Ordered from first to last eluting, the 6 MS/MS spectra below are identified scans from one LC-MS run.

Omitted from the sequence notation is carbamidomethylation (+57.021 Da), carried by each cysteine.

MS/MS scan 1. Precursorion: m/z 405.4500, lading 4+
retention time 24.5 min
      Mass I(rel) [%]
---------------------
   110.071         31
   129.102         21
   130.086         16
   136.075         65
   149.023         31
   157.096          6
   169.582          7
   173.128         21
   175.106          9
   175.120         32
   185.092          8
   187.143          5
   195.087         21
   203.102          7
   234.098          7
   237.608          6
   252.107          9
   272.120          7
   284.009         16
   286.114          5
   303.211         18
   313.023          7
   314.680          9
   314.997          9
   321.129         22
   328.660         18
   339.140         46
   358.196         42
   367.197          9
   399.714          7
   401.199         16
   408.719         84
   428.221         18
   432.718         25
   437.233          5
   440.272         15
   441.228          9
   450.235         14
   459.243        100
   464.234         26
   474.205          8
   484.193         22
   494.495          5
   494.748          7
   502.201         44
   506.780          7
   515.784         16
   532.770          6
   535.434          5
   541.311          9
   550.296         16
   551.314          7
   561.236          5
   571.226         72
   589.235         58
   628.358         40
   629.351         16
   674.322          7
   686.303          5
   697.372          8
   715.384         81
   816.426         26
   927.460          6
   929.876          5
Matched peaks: 175.120 is y1+ +R, 303.211 is y2+ +K, 440.272 is y3+ +H, 314.680 is y5++ +ST, 715.384 is y6+ +S, 358.196 is y6++, 816.426 is y7+ +T, 408.719 is y7++, 459.243 is y8++ +T, 515.784 is y9++ +L, 195.087 is b2+ +HG, 252.107 is b3+ +G, 339.140 is b4+ +S, 502.201 is b5+ +Y, 589.235 is b6+ +S, 697.372 is y6-H2O+, 399.714 is y7-H2O++, 450.235 is y8-H2O++, 506.780 is y9-H2O++, 550.296 is y10-H2O++, 234.098 is b3-H2O+, 321.129 is b4-H2O+, 484.193 is b5-H2O+, 571.226 is b6-H2O+, 286.114 is b6-H2O++, 474.205 is a5+, 401.199 is precursor-NH3++++, 175.106 is TT-CO internal, 185.092 is TT-H2O internal, 203.102 is TT internal, 110.071 is H immonium, 136.075 is Y immonium
Peptide candidates:
  HGGSYSLTTSSTHKR | fairly high
Share of listed intensity explained: 71%

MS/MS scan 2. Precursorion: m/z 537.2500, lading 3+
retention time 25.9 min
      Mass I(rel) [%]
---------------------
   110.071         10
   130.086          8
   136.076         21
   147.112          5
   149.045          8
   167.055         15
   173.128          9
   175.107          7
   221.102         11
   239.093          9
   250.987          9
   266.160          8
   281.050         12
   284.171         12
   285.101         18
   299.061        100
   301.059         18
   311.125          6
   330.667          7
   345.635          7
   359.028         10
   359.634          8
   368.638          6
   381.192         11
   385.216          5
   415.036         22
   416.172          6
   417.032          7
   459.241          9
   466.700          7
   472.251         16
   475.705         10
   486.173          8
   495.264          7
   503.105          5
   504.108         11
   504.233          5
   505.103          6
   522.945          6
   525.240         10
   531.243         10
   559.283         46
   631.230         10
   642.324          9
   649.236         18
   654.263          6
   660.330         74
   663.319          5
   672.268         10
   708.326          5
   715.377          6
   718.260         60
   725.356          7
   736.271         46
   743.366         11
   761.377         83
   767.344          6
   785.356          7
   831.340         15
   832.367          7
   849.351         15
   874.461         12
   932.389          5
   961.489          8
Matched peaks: 147.112 is y1+ +K, 284.171 is y2+ +H, 385.216 is y3+ +T, 472.251 is y4+ +S, 559.283 is y5+ +S, 660.330 is y6+ +T, 330.667 is y6++, 761.377 is y7+ +T, 381.192 is y7++, 874.461 is y8+ +L, 961.489 is y9+ +S, 663.319 is y13++, 285.101 is b2+ +M[Oxidation]H, 486.173 is b5+ +GGS, 649.236 is b6+ +Y, 736.271 is b7+ +S, 368.638 is b7++, 849.351 is b8+ +L, 475.705 is b9++ +T, 130.086 is y1-NH3+, 266.160 is y2-H2O+, 642.324 is y6-H2O+, 743.366 is y7-H2O+, 221.102 is b2-CH4SO+, 631.230 is b6-H2O+, 672.268 is b7-CH4SO+, 718.260 is b7-H2O+, 359.634 is b7-H2O++, 785.356 is b8-CH4SO+, 831.340 is b8-H2O+, 416.172 is b8-H2O++, 932.389 is b9-H2O+, 466.700 is b9-H2O++, 531.243 is precursor-H2O+++, 110.071 is H immonium, 136.076 is Y immonium
Peptide candidates:
  M[Oxidation]HGGSYSLTTSSTHK | fairly high
Share of listed intensity explained: 65%

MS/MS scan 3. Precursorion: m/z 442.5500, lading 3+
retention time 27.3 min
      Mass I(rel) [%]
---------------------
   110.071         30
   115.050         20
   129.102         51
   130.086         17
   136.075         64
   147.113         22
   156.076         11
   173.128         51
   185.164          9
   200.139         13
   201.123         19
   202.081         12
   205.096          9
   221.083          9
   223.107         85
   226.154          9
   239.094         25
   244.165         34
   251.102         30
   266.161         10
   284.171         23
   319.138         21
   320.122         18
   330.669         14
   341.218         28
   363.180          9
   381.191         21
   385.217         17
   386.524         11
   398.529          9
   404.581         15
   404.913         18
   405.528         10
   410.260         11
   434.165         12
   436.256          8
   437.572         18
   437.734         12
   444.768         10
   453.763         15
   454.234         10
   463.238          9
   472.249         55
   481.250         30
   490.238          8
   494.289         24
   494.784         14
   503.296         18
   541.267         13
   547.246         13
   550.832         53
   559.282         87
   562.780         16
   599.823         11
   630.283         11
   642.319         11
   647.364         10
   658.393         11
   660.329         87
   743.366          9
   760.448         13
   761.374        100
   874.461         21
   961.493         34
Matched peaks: 147.113 is y1+ +K, 284.171 is y2+ +H, 385.217 is y3+ +T, 472.249 is y4+ +S, 559.282 is y5+ +S, 660.329 is y6+ +T, 330.669 is y6++, 761.374 is y7+ +T, 381.191 is y7++, 874.461 is y8+ +L, 437.734 is y8++, 961.493 is y9+ +S, 481.250 is y9++, 562.780 is y10++ +Y, 115.050 is b2+ +GG, 202.081 is b3+ +S, 129.102 is y1-H2O+, 130.086 is y1-NH3+, 266.161 is y2-H2O+, 541.267 is y5-H2O+, 642.319 is y6-H2O+, 743.366 is y7-H2O+, 434.165 is b5-H2O+, 547.246 is b6-H2O+, 173.128 is SL-CO internal, 201.123 is SL internal, 223.107 is SY-CO internal, 251.102 is SY internal, 110.071 is H immonium, 136.075 is Y immonium
Peptide candidates:
  GGSYSLTTSSTHK | high
Share of listed intensity explained: 66%

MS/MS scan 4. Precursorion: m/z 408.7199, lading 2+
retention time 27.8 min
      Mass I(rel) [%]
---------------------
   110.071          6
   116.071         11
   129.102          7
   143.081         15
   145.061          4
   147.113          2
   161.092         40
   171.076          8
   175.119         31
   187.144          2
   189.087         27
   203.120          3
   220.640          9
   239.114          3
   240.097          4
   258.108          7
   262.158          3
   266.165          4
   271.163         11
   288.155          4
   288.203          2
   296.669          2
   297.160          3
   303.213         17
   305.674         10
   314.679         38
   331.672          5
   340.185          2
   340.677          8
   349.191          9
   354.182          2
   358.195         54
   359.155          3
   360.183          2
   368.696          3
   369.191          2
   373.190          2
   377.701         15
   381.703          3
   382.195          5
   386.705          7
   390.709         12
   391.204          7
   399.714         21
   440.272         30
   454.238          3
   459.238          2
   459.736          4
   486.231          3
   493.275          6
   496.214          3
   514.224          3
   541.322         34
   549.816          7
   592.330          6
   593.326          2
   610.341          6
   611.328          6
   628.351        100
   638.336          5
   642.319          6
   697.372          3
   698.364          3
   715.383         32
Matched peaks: 175.119 is y1+ +R, 303.213 is y2+ +K, 440.272 is y3+ +H, 541.322 is y4+ +T, 271.163 is y4++, 628.351 is y5+ +S, 314.679 is y5++, 715.383 is y6+ +S, 358.195 is y6++, 189.087 is b2+ +TS, 514.224 is b5+ +STH, 642.319 is b6+ +K, 262.158 is y4-H2O++, 610.341 is y5-H2O+, 611.328 is y5-NH3+, 305.674 is y5-H2O++, 697.372 is y6-H2O+, 349.191 is y6-H2O++, 171.076 is b2-H2O+, 258.108 is b3-H2O+, 359.155 is b4-H2O+, 496.214 is b5-H2O+, 161.092 is a2+, 486.231 is a5+, 399.714 is precursor-H2O++, 239.114 is TH internal, 454.238 is STHK internal, 110.071 is H immonium
Peptide candidates:
  TSSTHKR | high
Share of listed intensity explained: 74%

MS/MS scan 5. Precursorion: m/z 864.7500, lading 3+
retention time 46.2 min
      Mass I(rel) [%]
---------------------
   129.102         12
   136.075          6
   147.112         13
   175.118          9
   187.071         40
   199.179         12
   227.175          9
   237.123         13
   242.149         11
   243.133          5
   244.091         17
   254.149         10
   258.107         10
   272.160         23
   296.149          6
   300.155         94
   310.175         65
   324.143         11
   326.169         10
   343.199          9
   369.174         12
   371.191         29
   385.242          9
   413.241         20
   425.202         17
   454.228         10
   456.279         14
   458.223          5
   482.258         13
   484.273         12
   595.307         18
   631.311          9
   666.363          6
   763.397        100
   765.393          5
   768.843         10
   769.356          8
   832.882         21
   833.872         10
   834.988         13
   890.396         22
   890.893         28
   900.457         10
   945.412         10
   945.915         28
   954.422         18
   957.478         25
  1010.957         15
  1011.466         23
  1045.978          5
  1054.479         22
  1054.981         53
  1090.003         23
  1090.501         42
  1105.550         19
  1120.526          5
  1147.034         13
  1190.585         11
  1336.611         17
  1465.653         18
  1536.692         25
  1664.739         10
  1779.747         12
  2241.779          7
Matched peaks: 147.112 is y1+ +K, 310.175 is y2+ +Y, 425.202 is y3+ +D, 595.307 is y5+ +GI, 243.133 is b2+ +EI, 129.102 is y1-H2O+, 1045.978 is y20-NH3++, 136.075 is Y immonium
Peptide candidates:
  EILESLQDGAAESPYSHLGGIDYK | fairly high
Share of listed intensity explained: 12%

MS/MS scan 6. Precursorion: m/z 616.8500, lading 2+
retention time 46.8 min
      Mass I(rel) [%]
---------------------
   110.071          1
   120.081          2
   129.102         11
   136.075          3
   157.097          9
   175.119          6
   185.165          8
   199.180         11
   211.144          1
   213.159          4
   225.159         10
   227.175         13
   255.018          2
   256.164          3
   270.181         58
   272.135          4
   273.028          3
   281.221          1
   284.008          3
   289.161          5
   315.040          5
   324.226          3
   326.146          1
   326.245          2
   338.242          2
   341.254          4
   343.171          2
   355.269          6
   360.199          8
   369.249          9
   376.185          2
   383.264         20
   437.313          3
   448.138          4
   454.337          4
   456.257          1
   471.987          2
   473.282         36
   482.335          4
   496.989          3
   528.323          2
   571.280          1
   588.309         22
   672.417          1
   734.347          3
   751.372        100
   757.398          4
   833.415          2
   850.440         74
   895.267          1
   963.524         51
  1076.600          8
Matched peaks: 175.119 is y1+ +R, 289.161 is y2+ +N, 360.199 is y3+ +A, 473.282 is y4+ +I, 588.309 is y5+ +D, 751.372 is y6+ +Y, 376.185 is y6++, 850.440 is y7+ +V, 963.524 is y8+ +L, 1076.600 is y9+ +I, 157.097 is b2+ +GV, 270.181 is b3+ +I, 383.264 is b4+ +L, 482.335 is b5+ +V, 272.135 is y2-NH3+, 343.171 is y3-NH3+, 456.257 is y4-NH3+, 571.280 is y5-NH3+, 734.347 is y6-NH3+, 833.415 is y7-NH3+, 129.102 is a2+, 355.269 is a4+, 454.337 is a5+, 185.165 is VI-CO internal, 199.180 is IL-CO internal, 213.159 is VI internal, 227.175 is IL internal, 326.245 is VIL internal, 136.075 is Y immonium
Peptide candidates:
  GVILVYDIANR | high
Share of listed intensity explained: 87%

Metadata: The biological material was derived from Homo sapiens. Precursor fragmentation: HCD.